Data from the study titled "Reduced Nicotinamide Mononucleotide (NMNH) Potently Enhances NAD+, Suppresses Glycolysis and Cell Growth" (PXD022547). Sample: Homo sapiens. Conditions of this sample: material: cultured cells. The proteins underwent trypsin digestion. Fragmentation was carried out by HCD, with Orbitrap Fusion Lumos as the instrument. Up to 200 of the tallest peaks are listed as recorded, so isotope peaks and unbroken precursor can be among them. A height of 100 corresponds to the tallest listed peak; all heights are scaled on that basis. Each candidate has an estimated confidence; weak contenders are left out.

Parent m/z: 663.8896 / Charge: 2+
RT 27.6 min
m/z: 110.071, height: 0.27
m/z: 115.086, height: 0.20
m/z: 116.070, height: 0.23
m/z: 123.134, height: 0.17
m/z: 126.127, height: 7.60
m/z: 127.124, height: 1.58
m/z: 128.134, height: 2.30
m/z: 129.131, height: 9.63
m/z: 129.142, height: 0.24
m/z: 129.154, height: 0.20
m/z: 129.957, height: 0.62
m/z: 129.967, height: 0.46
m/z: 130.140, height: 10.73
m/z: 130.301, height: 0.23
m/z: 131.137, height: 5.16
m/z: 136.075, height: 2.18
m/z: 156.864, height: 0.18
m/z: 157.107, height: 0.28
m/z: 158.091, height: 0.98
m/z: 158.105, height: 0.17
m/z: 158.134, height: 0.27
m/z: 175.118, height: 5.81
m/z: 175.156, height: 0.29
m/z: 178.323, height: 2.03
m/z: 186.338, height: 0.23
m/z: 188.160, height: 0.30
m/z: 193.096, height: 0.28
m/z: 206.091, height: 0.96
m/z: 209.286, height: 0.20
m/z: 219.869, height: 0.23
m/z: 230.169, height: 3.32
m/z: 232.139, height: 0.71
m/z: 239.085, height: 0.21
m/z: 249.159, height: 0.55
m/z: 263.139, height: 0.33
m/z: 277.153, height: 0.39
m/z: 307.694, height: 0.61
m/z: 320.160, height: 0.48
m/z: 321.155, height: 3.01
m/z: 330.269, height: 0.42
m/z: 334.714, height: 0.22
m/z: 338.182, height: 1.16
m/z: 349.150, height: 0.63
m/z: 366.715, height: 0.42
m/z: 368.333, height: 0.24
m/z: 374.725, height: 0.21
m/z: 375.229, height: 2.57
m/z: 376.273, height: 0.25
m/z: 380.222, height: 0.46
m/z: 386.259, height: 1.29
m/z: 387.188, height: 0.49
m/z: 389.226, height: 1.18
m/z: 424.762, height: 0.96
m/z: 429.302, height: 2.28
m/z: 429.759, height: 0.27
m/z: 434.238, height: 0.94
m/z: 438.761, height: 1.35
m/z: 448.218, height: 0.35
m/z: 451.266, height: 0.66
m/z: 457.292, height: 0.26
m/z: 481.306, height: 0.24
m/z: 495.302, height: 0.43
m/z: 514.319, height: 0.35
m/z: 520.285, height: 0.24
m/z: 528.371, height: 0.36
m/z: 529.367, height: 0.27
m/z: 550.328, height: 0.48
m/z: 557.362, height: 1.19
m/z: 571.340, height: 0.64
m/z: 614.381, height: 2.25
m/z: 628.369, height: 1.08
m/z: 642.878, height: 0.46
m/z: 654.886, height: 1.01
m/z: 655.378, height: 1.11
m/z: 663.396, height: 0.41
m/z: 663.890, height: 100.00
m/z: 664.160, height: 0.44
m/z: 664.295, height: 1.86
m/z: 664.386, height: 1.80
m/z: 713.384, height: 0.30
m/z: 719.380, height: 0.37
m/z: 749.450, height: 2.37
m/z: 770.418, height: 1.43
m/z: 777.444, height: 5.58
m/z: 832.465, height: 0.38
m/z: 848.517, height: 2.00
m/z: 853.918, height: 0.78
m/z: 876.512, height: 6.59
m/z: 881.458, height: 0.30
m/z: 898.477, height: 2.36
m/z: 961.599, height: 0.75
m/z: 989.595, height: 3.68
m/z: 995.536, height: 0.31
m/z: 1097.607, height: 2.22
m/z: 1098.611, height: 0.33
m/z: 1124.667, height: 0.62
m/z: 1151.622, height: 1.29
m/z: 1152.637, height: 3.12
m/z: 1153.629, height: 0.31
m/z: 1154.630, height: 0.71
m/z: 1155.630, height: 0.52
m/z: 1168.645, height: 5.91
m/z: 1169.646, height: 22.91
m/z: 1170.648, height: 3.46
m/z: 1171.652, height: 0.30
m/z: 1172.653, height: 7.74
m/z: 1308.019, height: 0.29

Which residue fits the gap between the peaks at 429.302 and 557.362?
Between the peaks lies a gap of 128.060, matching glutamine (Q), for which the residue mass is 128.059.

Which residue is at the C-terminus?
Arginine (R)

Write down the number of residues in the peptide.
9 amino acid residues.

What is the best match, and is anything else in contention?
AK[TMT6plex]QGYVIYR (99%)

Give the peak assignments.
- 126.13: tag reporter
- 127.12: tag reporter
- 128.13: tag reporter
- 129.13: tag reporter
- 129.14: tag reporter
- 130.14: tag reporter
- 131.14: tag reporter
- 136.08: imm Y
- 157.11: y1-H2O
- 158.09: y1-NH3
- 175.12: y1
- 230.17: intact tag
- 249.16: int IY-CO
- 263.14: int YV
- 277.15: int IY
- 307.69: b4^2+
- 320.16: int GYV
- 321.16: y2-NH3
- 338.18: y2
- 349.15: int QGY
- 380.22: b5-H2O^2+
- 389.23: b5^2+
- 429.30: b2
- 429.76: b6-H2O^2+
- 434.24: y3-NH3
- 438.76: b6^2+
- 448.22: int QGYV
- 451.27: y3
- 495.30: b7^2+
- 529.37: a3
- 557.36: b3
- 614.38: b4
- 628.37: y8^2+
- 654.89: prec-H2O^2+
- 655.38: prec-NH3^2+
- 663.89: prec^2+
- 664.39: prec^2+ M+1
- 749.45: a5
- 770.42: y6
- 777.44: b5
- 848.52: a6
- 876.51: b6
- 881.46: y7-NH3
- 898.48: y7
- 961.60: a7
- 989.60: b7